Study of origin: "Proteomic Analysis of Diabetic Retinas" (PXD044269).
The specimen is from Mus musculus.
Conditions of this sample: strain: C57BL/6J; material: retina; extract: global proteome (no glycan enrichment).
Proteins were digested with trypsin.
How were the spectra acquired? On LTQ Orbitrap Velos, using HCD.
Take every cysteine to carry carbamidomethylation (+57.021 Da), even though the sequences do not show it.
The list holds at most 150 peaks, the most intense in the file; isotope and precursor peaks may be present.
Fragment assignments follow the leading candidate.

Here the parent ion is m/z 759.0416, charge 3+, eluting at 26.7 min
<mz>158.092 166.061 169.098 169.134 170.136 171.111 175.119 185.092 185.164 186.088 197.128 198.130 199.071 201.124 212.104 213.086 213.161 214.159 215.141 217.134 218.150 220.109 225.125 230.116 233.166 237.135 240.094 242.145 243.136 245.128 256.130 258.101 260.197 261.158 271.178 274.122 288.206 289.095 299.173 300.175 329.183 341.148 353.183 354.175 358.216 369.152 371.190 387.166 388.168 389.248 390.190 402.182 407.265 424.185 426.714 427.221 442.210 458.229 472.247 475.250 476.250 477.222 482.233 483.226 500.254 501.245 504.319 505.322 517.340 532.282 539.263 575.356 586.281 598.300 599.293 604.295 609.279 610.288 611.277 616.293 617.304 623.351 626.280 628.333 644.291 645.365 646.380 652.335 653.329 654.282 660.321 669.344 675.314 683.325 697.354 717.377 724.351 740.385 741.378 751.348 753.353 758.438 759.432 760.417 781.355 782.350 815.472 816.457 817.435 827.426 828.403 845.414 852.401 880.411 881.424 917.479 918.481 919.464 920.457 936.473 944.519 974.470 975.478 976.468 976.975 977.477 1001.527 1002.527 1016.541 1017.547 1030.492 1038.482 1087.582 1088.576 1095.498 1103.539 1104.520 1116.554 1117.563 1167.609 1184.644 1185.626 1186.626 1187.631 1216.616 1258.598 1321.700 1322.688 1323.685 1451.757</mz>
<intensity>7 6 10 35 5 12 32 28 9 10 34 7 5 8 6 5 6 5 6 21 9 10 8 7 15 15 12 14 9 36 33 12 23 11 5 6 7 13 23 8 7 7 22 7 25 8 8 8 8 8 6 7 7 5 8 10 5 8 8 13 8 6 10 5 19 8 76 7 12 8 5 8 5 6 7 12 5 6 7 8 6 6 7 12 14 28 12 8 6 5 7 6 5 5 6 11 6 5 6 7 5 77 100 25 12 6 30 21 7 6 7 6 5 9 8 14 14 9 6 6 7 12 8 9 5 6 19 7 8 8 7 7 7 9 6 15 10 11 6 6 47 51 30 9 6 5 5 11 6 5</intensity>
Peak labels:
y1	175.119
y2	288.206
y3	389.248
y5	645.365
y7	815.472
y8	944.519
y9	1001.527
y10	1116.554
b2	242.145
b3	371.190
b9	1030.492
y1-NH3	158.092
y2-NH3	271.178
y5-NH3	628.333
y16-NH3++	880.411
b2-NH3	225.125
b3-H2O	353.183
b4-NH3	482.233
b6-H2O	683.325
precursor-NH3+++	753.353
y9 isotope	1002.527
y10 isotope	1117.563
Candidate: LQEQTTLDTEDGEGLQQTLR
How sure: 99%
Formula: C93H155N27O39 | Calculated monoisotopic mass: 2274.0975 Da | Error: +2.4 ppm | Bonds covered: 11 of 19 | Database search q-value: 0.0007 | Protein's organism: Mus musculus | Observed mass: 2274.103 Da | Residues the ladder does not order: L1-Q2, Q4-T9, G14-L15